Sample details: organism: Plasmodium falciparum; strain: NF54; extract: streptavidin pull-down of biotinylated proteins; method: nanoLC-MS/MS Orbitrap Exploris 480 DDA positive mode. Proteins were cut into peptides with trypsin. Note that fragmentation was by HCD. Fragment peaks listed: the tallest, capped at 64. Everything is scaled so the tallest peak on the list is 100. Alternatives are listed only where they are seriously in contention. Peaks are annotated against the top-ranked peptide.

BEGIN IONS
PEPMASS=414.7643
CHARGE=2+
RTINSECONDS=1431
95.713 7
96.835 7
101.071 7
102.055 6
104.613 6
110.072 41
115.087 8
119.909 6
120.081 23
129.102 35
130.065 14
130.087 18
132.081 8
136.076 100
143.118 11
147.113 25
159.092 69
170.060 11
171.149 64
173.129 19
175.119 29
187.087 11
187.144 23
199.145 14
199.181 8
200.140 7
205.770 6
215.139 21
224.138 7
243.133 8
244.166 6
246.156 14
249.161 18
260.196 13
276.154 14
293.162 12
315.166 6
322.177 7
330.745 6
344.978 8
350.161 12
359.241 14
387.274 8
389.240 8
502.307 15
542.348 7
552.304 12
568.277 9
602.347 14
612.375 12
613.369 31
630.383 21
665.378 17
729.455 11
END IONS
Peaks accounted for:
  101.071 immonium Q
  102.055 immonium E
  129.102 y1-18
  130.087 y1-17
  147.113 y1
  171.149 a2
  199.145 b2
  276.154 y2
  389.240 y3
  612.375 y5-18
  630.383 y5
  729.455 y6
Call: VVQLLEK
ID confidence: 0.95
Mods: none
Backbone bonds with an ion: 5 of 6
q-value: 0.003
Residues the ladder does not order: Q3-L4